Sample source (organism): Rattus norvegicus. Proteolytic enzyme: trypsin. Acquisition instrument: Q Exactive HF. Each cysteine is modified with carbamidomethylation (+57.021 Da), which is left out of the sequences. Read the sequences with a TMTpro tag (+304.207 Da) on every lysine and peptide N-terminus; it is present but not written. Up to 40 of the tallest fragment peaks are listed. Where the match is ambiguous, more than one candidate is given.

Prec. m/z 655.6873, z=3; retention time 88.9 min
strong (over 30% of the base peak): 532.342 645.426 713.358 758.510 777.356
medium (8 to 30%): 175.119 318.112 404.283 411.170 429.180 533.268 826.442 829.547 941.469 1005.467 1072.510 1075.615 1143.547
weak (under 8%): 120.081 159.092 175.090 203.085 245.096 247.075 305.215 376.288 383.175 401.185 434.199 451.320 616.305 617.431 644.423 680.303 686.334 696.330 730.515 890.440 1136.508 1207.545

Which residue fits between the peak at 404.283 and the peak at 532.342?
A gap of 128.059 fits glutamine (Q), residue mass 128.059.

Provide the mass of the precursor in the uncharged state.
The expression (m/z − 1.00728) × 3 evaluates to 1964.040 Da.

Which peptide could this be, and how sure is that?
{"VQLIAMDLPM[Oxidation]VSGDR": "high, 99%"}

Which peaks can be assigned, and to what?
175.090: int. AM-CO, 175.119: y1+, 203.085: int. AM, 245.096: int. PM[Oxidation], 247.075: int. MD, 305.215: cleaved tag, 318.112: int. AMD, 376.288: a1+, 404.283: b1+, 434.199: y4+, 532.342: b2+, 533.268: y5+, 616.305: y6-CH4SO+, 617.431: a3+, 645.426: b3+, 680.303: y6+, 713.358: y7-CH4SO+, 730.515: a4+, 758.510: b4+, 777.356: y7+, 826.442: y8-CH4SO+, 829.547: b5+, 890.440: y8+, 941.469: y9-CH4SO+, 1005.467: y9+, 1072.510: y10-CH4SO+, 1075.615: b7+, 1136.508: y10+, 1143.547: y11-CH4SO+, 1207.545: y11+

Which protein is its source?
Sodium channel protein type 3 subunit alpha (Scn3a, P08104), residues 1783 to 1797; number of other genes with the same peptide: 2.

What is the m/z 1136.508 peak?
m/z 1136.508 = y10+; the last 10 residues (MDLPMVSGDR), charge 1+.

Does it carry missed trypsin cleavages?
None present.